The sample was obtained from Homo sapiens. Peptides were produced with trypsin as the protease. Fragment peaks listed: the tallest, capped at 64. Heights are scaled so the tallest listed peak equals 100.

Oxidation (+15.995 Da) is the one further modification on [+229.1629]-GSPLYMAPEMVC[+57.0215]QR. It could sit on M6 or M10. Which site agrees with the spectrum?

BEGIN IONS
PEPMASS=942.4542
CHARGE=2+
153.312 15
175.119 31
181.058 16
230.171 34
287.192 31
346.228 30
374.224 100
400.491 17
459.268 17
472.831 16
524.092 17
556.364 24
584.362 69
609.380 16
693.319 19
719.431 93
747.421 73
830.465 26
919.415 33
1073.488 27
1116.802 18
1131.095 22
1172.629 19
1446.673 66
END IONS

The modification lies on M6, hence [+229.1629]-GSPLYM[+15.9949]APEMVC[+57.0215]QR. The fragment evidence, y5 at 693.319 and y7 at 919.415, agrees with M6 but not with M10.

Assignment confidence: almost certain
Peak labels: y1 = 175.119; y5 = 693.319; y7 = 919.415; b1 = 287.192; b2 = 374.224; b4 = 584.362; b5 = 747.421; y9-64 = 1073.488; b6-64 = 830.465; a2 = 346.228; a4 = 556.364; a5 = 719.431; cleaved tag = 230.171